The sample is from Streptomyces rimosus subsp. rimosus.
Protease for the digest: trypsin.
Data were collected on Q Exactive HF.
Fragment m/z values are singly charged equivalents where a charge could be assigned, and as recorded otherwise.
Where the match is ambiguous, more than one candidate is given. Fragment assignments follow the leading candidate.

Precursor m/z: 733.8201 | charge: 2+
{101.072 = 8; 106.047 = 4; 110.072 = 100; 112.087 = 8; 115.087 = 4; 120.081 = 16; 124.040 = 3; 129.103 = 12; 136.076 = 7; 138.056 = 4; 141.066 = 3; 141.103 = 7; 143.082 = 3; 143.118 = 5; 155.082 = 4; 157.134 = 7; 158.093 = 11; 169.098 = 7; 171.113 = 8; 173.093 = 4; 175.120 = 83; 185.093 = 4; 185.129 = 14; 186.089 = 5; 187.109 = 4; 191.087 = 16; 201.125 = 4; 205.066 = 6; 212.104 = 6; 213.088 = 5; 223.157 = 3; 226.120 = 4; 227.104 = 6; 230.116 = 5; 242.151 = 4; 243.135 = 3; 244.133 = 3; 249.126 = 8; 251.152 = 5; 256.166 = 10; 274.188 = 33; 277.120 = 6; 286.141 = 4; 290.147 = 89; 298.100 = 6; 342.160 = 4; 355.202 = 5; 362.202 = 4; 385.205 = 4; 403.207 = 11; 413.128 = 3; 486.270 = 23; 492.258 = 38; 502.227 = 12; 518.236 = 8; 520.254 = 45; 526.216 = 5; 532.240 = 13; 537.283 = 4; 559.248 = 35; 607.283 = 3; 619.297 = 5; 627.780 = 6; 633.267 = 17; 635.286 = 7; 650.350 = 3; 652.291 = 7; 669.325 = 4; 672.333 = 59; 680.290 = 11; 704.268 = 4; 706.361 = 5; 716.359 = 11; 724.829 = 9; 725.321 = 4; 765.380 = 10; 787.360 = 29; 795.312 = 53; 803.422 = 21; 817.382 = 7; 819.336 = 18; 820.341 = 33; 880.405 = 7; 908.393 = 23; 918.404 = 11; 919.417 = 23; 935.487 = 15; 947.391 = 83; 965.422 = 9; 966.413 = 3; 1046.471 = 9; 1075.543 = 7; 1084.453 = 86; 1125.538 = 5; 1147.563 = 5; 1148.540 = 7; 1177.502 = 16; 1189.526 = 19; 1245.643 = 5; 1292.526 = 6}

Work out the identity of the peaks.
y1 +R 175.120
y2 +D 290.147
y4 +PD 502.227
y5 +G 559.248
y6 +L 672.333
y7 +D 787.360
y8 +C[+57.0215] 947.391
y9 +H 1084.453
y11²⁺ +GL 627.780
b2 +[-17.0265]-QT 213.088
b5 +GLH 520.254
b6 +C[+57.0215] 680.290
b7 +D 795.312
b8 +L 908.393
b9 +G 965.422
b11 +PD 1177.502
b12 +D 1292.526
y1-NH3 158.093
a2 185.093
a5 492.258
a6 652.291
a8 880.405
internal GL-CO 143.118
internal GP 155.082
internal GL 171.113
internal LH-CO 223.157
internal LH 251.152
internal DLG 286.141
internal HC[+57.0215] 298.100
internal HC[+57.0215]D 413.128
imm Q 101.072
imm H 110.072
imm R-NH3 112.087

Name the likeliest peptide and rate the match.
[-17.0265]-QTGLHC[+57.0215]DLGPDDR [0.99]

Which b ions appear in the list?
b2, b5, b6, b7, b8, b9, b11 and b12.

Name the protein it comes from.
Acetyl-coenzyme A synthetase (acsA4, A0ABY3ZBS0), residues 309 to 321.

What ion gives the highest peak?
The peak at m/z 110.072 is assigned to imm H, which represents the immonium ion of histidine.